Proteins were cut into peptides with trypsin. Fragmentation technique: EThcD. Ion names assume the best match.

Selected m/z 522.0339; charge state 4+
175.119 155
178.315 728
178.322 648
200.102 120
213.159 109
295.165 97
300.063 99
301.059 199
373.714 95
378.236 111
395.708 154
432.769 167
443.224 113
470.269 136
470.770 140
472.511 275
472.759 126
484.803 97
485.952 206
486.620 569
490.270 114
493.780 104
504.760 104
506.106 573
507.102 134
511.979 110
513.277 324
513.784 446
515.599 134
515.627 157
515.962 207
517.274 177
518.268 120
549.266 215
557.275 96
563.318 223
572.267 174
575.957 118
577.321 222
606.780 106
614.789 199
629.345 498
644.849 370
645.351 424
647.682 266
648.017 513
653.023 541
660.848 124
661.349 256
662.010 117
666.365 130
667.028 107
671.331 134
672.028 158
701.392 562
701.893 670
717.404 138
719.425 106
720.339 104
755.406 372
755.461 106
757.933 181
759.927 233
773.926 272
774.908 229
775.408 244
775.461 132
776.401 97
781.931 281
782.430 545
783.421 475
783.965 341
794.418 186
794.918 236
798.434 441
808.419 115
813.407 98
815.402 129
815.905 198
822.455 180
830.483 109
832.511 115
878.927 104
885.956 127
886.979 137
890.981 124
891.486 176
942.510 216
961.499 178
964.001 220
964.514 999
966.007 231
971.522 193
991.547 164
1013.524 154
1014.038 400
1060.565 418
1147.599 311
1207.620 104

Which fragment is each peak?
y1+ +R = 175.119 | y16+++ = 629.345 | y17+++ +A = 653.023 | y18+++ +G = 672.028 | z5+ = 577.321 | z8++ +KPH = 470.269 | z9++ +S = 513.784 | z10++ +V = 563.318 | z11++ +Y = 644.849 | z12++ +L = 701.392 | z13++ +I = 757.933 | z14++ +E = 822.455 | z15++ +E = 886.979 | z17+++ +AP = 647.682 | b3+ +AGA = 200.102 | c5+ = 443.224 | c6+ +E = 572.267 | c8+ +IL = 798.434 | c9+ +Y = 961.499 | c10+ +V = 1060.565 | c11+ +S = 1147.599 | c14++ +KPH = 755.406 | c17++ +IGT = 890.981 | c18++ +F = 964.514 | y9-NH3++ = 513.277 | b15-NH3++ = 794.918 | z8++ isotope = 470.770 | z11++ isotope = 645.351 | z17+++ isotope = 648.017 | z12++ isotope = 701.893 | c17++ isotope = 891.486

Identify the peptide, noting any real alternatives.
AGAPEEILYVSKPHIGTFR
Est. probability: 99%